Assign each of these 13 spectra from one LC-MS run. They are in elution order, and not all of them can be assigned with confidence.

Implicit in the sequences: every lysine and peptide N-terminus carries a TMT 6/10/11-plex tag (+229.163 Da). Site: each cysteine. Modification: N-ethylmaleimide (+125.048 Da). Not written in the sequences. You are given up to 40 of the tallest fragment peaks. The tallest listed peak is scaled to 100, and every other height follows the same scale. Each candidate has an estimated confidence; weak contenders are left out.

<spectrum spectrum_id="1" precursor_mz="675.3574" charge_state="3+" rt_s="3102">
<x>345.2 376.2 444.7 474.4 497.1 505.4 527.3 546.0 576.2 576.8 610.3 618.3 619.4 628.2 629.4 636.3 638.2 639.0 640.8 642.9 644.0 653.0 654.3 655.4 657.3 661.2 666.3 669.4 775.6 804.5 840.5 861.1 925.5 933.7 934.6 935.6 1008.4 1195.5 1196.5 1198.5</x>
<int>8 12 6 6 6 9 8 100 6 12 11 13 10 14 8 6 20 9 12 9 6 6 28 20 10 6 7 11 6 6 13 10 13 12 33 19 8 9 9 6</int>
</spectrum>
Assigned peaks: 474.4 y4, 934.6 y8, 840.5 y12^2, 345.2 b1, 444.7 b3^2, 546.0 b5^2, 804.5 b10^2, 861.1 b11^2, 925.5 b12^2, 654.3 y6-H2O, 653.0 y11-H2O^2, 610.3 b6-H2O^2, 669.4 precursor-H2O^3, 935.6 y8+i
Candidates:
#1 DKWSN[Deamidated]FDPTGLER	secure, 98%

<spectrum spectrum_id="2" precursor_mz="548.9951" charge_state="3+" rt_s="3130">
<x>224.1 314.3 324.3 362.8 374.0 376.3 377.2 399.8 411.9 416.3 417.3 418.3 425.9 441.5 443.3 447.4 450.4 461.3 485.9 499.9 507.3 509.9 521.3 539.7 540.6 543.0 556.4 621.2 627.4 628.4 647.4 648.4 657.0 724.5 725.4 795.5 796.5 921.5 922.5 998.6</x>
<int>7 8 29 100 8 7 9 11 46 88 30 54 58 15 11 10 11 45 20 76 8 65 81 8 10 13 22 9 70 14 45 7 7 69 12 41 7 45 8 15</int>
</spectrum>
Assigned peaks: 724.5 y6, 362.8 y6^2, 795.5 y7, 443.3 b3, 556.4 b4, 377.2 b7^2, 425.9 b8^2, 921.5 b9, 461.3 b9^2, 314.3 y5^2 or b5^2, 509.9 y10^2 or b10^2, 627.4 y5 or b5, 543.0 precursor-H2O^3, 725.4 y6+i, 796.5 y7+i, 922.5 b9+i
Candidates:
#1 GGVIAGS[Dehydrated]PAPPELIR	outside chance, 35%

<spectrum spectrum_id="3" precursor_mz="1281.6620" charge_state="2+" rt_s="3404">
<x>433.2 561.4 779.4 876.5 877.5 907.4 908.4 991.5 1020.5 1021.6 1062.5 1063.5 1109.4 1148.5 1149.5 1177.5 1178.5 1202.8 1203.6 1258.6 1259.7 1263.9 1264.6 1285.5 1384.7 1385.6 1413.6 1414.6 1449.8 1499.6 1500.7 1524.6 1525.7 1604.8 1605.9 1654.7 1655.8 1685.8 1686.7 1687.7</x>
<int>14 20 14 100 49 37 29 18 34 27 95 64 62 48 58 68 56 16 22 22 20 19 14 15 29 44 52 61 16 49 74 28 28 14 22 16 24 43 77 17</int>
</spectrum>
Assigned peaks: 433.2 y2, 561.4 y3, 876.5 y6, 991.5 y7, 1062.5 y8, 1177.5 y9, 1413.6 y11, 1654.7 y13, 1109.4 y17^2, 779.4 b4, 907.4 b5, 1020.5 b6, 1148.5 b7, 1285.5 b8, 1384.7 b9, 1499.6 b10, 1685.8 b12, 1258.6 y10-H2O, 1524.6 y12-NH3, 877.5 y6+i, 1021.6 b6+i, 1063.5 y8+i, 1178.5 y9+i, 1259.7 y10-H2O+i, 1525.7 y12-NH3+i
Candidates:
#1 DTWFQLQHVDADSEVQGK via the M+1 peak	secure, 99%

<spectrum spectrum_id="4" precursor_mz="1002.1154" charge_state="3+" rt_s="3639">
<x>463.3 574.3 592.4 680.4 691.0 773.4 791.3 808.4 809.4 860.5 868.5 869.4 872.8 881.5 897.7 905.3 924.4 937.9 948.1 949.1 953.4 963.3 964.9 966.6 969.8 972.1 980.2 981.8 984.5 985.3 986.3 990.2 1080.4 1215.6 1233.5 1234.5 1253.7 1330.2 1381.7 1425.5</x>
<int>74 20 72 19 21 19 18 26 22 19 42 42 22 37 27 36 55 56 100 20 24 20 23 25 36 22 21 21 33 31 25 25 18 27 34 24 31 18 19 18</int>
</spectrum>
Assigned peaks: 574.3 y5, 1381.7 y12, 963.3 y16^2, 680.4 b4, 808.4 b5, 966.6 b7, 1080.4 b8, 791.3 y14^2 or b5-NH3
Candidates:
#1 SYAEQGTNCDEAFSFMGTHNLN[Deamidated]GR	uncertain, 45%
#2 SYAEQGTNCDEAFSFMGTHN[Deamidated]LNGR	outside chance, 20%
The site of the modification is ambiguous.

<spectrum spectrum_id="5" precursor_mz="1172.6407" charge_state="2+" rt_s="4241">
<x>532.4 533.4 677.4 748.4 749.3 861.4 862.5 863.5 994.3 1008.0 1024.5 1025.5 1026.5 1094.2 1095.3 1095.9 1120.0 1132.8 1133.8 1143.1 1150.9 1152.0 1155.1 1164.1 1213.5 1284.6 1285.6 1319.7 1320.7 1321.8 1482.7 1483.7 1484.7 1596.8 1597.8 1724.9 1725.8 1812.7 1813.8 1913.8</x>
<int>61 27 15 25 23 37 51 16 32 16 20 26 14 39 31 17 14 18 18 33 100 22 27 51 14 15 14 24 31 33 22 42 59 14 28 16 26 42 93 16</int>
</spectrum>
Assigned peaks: 532.4 y2, 1319.7 y10, 862.5 y14^2, 677.4 b5, 748.4 b6, 1024.5 b8, 861.4 b7 or y5, 1482.7 b13 or y11, 1164.1 precursor-NH3^2, 533.4 y2+i
Candidates:
#1 TTGMGAIYGMAQATIDRK via the M+1 peak	favoured, 80%
#2 TTGMGAIYGMAQ[Deamidated]ATIDRK	outside chance, 10%
Either deamidation, or the instrument picked a heavier isotope.

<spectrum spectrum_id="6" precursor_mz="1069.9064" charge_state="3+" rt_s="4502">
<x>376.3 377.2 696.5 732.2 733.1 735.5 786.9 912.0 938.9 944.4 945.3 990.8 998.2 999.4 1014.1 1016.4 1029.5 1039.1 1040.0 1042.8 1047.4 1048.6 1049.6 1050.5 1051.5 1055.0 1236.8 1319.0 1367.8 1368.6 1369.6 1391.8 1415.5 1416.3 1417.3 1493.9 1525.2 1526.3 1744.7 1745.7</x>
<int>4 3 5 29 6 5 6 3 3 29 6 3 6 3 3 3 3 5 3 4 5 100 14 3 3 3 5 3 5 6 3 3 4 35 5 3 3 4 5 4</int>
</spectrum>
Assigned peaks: 376.3 y1, 735.5 y4, 1391.8 y8, 696.5 y8^2, 1319.0 y19^2, 912.0 y20^3, 944.4 y21^3, 1744.7 b13, 1236.8 b18^2, 732.2 y9^2 or y15^3, 1745.7 b13+i
Candidates:
#1 M[Oxidation]PPPQAFTCNTADAPSKDIFVK via the M+1 peak	probable, 85%

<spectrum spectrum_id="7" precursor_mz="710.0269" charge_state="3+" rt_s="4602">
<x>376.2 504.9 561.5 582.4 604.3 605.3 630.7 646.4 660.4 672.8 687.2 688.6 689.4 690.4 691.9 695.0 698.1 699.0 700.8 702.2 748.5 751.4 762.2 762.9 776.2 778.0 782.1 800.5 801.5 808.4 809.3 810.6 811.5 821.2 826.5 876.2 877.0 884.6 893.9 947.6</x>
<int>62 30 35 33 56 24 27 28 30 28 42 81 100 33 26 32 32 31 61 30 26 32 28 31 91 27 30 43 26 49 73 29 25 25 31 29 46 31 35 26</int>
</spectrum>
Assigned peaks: 376.2 y1, 604.3 y2, 751.4 y3, 808.4 y4, 800.5 b6, 947.6 b7, 660.4 b10^2, 762.2 b12^2, 876.2 b13^2, 605.3 y2+i, 801.5 b6+i
Candidates:
#1 TGDIALM[Oxidation]DEQGFCK via the M+1 peak	secure, 99%

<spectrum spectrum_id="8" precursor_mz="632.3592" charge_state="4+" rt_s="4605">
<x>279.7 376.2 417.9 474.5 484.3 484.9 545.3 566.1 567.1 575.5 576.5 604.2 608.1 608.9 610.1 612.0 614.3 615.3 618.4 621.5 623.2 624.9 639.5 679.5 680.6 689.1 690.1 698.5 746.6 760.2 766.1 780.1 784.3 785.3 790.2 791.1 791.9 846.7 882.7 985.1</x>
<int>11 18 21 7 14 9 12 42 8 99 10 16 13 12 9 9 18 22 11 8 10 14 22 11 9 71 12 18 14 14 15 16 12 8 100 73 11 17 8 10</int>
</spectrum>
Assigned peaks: 376.2 y1, 566.1 y5^2, 639.5 y6^2, 689.1 y7^2, 746.6 y8^2, 790.2 y9^2, 846.7 y10^2, 279.7 b3^2, 417.9 b5^2, 474.5 b6^2, 575.5 b8^2, 624.9 b9^2, 698.5 b10^2, 780.1 b11^2
Candidates:
#1 GRDFELSDVFYFSKK via the M+1 peak	secure, 99%

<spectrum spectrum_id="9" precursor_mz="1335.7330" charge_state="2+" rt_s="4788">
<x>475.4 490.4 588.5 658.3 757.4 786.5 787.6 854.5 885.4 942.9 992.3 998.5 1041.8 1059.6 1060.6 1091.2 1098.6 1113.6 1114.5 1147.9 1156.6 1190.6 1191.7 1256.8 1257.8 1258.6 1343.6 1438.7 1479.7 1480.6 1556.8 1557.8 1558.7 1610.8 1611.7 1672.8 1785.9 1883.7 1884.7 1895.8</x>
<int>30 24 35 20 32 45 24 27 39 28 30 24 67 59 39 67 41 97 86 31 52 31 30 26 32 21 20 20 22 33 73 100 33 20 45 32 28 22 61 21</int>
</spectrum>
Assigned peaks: 475.4 y2, 588.5 y3, 786.5 y5, 1059.6 y8, 1190.6 y9, 1557.8 y12, 1672.8 y13, 1785.9 y14, 1091.2 y18^2, 1156.6 y19^2, 490.4 b2, 658.3 b4, 757.4 b5, 885.4 b6, 998.5 b7, 1113.6 b8, 1343.6 b10, 1480.6 b11, 1611.7 b12, 1884.7 b15, 942.9 b15^2, 992.3 b16^2, 1098.6 b18^2, 1438.7 y11-H2O, 787.6 y5+i, 1060.6 y8+i, 1114.5 b8+i, 1191.7 y9+i, 1558.7 y12+i
Candidates:
#1 EMPAVQLDTQ[Deamidated]HMGTDVVIVK	uncertain, 55%
#2 EMPAVQLDTQHMGTDVVIVK via the M+1 peak	outside chance, 35%
Either deamidation, or the instrument picked a heavier isotope.

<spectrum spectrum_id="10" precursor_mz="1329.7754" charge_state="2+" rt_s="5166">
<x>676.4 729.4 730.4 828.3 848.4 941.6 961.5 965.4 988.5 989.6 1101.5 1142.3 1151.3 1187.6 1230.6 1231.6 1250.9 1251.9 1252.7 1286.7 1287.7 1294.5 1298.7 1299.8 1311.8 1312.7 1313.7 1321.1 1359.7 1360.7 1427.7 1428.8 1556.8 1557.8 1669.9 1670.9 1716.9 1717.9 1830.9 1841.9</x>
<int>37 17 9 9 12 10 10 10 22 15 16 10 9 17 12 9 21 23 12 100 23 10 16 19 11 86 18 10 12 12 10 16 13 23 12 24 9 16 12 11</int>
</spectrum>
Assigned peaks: 988.5 y7, 1101.5 y8, 1230.6 y9, 1359.7 y10, 1716.9 y11, 729.4 b4, 828.3 b5, 941.6 b6, 1298.7 b7, 1427.7 b8, 1556.8 b9, 1669.9 b10, 730.4 b4+i, 989.6 y7+i, 1231.6 y9+i, 1360.7 y10+i
Candidates:
#1 QEIEVLKEEIGNAQLEK via the M+1 peak	probable, 85%

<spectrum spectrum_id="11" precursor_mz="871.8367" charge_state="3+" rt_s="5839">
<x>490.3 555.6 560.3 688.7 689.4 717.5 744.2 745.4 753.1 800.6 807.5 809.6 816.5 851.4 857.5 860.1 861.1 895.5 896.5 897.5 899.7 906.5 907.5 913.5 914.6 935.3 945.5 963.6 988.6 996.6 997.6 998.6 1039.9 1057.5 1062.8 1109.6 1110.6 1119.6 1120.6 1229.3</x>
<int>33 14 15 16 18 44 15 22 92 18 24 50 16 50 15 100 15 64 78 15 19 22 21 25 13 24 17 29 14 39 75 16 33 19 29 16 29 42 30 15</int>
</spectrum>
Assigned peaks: 745.4 y5, 816.5 y6, 913.5 y7, 996.6 y8, 1109.6 y9, 807.5 b5, 906.5 b6, 688.7 b11^2, 717.5 b12^2, 753.1 b13^2, 809.6 b14^2, 851.4 b15^2, 899.7 b16^2, 935.3 b17^2, 895.5 y7-H2O, 896.5 y7-NH3, 945.5 b7-H2O, 800.6 b14-H2O^2, 490.3 y2 or b2, 963.6 b18^2 or b7, 1062.8 y20^2 or b20^2, 897.5 y7-NH3+i, 914.6 y7+i
Candidates:
#1 FLPGYVGGVQEGAIT[Dehydrated]PAGVVNK	favoured, 80%

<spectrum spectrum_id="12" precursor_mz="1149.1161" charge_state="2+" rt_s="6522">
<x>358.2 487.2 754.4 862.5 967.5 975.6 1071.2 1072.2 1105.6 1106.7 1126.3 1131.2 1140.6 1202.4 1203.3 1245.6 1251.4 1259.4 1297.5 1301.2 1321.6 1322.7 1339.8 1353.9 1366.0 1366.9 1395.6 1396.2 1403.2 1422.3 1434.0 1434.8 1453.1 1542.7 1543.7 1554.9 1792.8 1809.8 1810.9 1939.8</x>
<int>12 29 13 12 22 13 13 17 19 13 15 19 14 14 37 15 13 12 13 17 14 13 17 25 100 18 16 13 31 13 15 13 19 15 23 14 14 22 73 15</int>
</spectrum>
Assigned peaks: 862.5 y5, 975.6 y6, 1251.4 y8, 1542.7 y11, 1809.8 y14, 487.2 b2, 754.4 b5, 1321.6 b10, 1792.8 b14, 358.2 b1 or y1-H2O, 1322.7 b10+i
Candidates:
#1 QEPGLGFSFELTEQQK via the M+1 peak	favoured, 70%
#2 QEPGLGFSFELTEQQ[Deamidated]K	outside chance, 5%
Either deamidation, or the instrument picked a heavier isotope.

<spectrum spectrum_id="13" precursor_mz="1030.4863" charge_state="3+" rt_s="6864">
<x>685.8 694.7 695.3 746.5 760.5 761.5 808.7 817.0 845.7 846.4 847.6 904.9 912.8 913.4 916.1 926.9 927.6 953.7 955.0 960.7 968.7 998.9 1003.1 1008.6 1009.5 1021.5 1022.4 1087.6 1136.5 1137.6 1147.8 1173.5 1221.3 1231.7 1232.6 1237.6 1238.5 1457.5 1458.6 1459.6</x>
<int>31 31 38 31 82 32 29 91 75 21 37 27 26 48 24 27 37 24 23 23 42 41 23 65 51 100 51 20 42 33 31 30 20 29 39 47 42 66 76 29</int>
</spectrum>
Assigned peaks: 1021.5 y8, 1136.5 y9, 1237.6 y10, 1457.5 y12, 760.5 b10^2, 817.0 b11^2, 845.7 b12^2, 926.9 b13^2, 1147.8 b17^2, 1221.3 b18^2, 1458.6 b22^2, 1022.4 y8+i, 1137.6 y9+i, 1238.5 y10+i
Candidates:
#1 LDWS[Formyl]HNFTNM[Oxidation]LGYTDPQFTELMR	outside chance, 20%
#2 LDWSHNFT[Formyl]NM[Oxidation]LGYTDPQFTELMR	outside chance, 15%
The site of the modification is ambiguous.

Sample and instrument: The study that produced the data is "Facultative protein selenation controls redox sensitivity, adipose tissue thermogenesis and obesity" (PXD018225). The biological material was derived from Mus musculus. Tissue homogenized with TCEP and iodoacetamide or NEM alkylation, LysC/trypsin digestion, C18 SPE; nanoLC C18 180 min gradient, data-dependent MS/MS on Orbitrap (Fusion/Velos), some experiments with TMT SPS-MS3 quantitation. Protease for the digest: trypsin. Fragmentation was carried out by CID, with LTQ Orbitrap Velos as the instrument. Low-resolution MS/MS; allow 0.5 m/z on fragment masses.